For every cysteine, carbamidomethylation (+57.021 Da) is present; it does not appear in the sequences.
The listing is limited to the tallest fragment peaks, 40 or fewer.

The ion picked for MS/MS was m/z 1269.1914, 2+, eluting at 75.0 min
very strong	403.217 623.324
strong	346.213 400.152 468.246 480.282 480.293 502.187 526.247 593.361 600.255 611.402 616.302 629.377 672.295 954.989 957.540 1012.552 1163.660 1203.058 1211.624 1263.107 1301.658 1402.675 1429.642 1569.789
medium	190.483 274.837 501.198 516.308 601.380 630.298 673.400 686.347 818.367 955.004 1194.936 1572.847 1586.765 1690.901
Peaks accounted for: y3+ (400.15), y4+ (501.20), y5+ (600.26), y7+ (818.37), y17++ (954.99), b4+ (403.22), b5+ (516.31), b6+ (629.38), VVF internal (346.21)
Possible identities:
1. STLTLIPLLGVHEVVFAFVTDEH (35%)

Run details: The sample analysed here came from Homo sapiens. The digesting enzyme was trypsin.